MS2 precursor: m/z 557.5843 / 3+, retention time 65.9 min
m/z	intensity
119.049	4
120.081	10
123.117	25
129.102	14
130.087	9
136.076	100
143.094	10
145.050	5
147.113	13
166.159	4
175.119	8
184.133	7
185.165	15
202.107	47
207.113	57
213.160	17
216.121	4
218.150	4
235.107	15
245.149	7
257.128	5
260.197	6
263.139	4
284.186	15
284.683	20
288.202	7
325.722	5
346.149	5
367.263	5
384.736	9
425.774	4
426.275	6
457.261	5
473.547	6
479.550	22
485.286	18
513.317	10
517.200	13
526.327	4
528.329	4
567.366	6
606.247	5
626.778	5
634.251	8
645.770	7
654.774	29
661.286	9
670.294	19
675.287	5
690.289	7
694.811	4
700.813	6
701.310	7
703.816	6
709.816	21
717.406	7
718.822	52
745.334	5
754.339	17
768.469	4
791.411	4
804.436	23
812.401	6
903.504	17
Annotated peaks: 147.113 -> y1+, 626.778 -> y12++, 670.294 -> y13++, 718.822 -> y14++, 479.550 -> y14+++, 754.339 -> y15++, 235.107 -> b2+, 129.102 -> y1-H2O+, 130.087 -> y1-NH3+, 661.286 -> y13-H2O++, 709.816 -> y14-H2O++, 745.334 -> y15-H2O++, 207.113 -> a2+, 120.081 -> F immonium, 136.076 -> Y immonium
Top candidate: YAPSGFYIASGDISGK and a calcium ion in place of two protons (+37.947 Da), position not fixed by the fragments
Estimated confidence: low, 40%

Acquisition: Sample origin: Mus musculus. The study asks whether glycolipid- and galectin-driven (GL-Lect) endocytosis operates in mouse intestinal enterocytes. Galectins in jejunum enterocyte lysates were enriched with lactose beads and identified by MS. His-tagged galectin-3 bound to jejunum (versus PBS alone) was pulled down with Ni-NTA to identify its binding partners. Experimental condition: strain: C57BL/6; material: jejunum enterocytes. For digestion, trypsin was used. Fragmentation method: HCD.